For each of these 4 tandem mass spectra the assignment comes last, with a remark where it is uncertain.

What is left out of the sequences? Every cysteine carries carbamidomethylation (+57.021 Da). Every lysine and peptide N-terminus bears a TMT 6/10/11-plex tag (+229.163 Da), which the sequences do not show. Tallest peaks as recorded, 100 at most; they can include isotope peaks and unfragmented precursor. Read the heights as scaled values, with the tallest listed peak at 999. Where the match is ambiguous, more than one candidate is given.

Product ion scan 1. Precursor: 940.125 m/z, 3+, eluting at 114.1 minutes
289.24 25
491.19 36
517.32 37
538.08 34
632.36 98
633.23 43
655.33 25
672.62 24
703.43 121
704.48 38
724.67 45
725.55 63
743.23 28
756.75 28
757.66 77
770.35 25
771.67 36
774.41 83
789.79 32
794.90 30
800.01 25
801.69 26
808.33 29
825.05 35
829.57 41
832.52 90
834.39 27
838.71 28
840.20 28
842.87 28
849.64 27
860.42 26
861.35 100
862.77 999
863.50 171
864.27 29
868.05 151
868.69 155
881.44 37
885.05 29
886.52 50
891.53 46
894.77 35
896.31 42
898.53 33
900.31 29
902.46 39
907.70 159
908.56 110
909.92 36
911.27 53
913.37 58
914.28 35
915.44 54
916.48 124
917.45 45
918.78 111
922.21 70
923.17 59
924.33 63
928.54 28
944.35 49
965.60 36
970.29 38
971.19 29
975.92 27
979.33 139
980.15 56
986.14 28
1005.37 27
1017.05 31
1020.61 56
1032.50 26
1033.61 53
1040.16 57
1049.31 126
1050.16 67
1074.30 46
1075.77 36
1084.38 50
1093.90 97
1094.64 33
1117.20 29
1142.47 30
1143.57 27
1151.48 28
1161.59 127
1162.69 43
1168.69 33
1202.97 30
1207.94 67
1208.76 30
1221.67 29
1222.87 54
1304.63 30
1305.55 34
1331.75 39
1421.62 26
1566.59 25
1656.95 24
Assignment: no confident match
Measured neutral mass: 2817.353 Da

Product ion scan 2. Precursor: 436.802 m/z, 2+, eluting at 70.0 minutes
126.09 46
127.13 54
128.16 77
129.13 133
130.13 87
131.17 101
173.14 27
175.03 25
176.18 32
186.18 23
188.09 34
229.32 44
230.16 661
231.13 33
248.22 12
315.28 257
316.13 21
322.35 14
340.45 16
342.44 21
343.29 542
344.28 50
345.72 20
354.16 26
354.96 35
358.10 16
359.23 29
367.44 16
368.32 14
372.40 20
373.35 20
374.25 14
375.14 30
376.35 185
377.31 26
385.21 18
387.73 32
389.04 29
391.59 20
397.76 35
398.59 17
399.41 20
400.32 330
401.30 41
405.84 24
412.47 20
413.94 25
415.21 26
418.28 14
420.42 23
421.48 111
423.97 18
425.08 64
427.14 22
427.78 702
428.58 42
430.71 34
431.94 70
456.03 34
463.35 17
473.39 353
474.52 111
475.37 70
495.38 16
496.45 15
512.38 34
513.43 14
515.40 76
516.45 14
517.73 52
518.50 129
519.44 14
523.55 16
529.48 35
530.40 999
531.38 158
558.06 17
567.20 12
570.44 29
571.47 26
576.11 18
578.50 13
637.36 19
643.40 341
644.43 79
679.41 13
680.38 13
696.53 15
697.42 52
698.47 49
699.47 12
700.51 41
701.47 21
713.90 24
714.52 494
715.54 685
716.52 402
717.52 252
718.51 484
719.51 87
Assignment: unknown
Measured neutral mass: 871.589 Da

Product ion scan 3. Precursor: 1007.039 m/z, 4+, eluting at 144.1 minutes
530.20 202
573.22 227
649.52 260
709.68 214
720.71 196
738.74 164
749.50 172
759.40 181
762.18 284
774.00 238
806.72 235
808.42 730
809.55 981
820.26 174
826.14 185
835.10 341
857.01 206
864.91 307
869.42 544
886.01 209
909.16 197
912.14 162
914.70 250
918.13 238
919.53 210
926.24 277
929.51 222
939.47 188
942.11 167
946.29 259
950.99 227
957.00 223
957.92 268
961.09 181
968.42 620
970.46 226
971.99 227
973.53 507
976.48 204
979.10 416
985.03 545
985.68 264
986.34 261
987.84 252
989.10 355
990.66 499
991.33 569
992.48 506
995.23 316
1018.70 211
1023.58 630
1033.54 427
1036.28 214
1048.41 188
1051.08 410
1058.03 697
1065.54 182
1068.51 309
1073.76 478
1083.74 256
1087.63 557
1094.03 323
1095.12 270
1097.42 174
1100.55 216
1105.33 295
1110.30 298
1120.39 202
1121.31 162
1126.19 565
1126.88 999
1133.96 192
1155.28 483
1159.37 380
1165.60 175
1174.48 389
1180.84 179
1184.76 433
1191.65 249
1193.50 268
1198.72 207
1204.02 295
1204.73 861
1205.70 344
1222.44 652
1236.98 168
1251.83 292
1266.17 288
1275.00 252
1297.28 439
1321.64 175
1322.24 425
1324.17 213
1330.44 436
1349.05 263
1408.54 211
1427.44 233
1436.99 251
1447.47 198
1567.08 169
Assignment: no reliable match
Measured neutral mass: 4024.127 Da

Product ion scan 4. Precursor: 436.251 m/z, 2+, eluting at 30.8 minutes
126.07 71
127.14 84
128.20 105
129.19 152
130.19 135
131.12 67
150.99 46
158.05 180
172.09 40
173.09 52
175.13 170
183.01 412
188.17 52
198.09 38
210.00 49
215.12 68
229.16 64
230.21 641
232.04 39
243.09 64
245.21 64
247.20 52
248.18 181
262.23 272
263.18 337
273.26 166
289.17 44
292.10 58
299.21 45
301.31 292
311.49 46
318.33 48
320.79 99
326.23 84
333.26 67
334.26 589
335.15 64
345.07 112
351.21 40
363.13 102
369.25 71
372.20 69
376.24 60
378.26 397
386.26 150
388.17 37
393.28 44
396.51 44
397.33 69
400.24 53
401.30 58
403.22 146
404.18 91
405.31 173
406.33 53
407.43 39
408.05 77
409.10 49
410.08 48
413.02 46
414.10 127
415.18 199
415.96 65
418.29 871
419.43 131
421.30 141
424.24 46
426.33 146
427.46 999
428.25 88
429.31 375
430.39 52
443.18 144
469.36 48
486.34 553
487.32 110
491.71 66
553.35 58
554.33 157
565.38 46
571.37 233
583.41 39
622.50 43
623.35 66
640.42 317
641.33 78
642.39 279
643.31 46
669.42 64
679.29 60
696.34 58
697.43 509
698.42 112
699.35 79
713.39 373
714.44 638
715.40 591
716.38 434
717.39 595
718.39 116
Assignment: AQGPGGR [high, 90%]
Modifications: only the fixed ones
Bonds covered: 6 of 6
Measured neutral mass: 870.487 Da
Peak assignments: y1+ at 175.13, y2-NH3+ at 215.12, a1+ at 273.26, y3+ at 289.17, b1+ at 301.31, y4-NH3+ at 369.25, y4+ at 386.26, a2+ at 401.30, parent-H2O++ at 427.46, b2+ at 429.31, b2+ isotope at 430.39, y5+ at 443.18, b3-NH3+ at 469.36, b3+ at 486.34, b3+ isotope at 487.32, y6-NH3+ at 554.33, b4-H2O+ at 565.38, y6+ at 571.37, b4+ at 583.41, b5-NH3+ at 623.35, b5+ at 640.42, b5+ isotope at 641.33, b6+ at 697.43, b6+ isotope at 698.42

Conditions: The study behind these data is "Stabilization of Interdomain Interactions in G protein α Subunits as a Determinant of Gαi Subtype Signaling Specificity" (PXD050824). The sample was taken from Homo sapiens. Peptides were generated by digestion with trypsin. Setup: Orbitrap Fusion, CID. Low-resolution MS/MS; allow 0.5 m/z on fragment masses.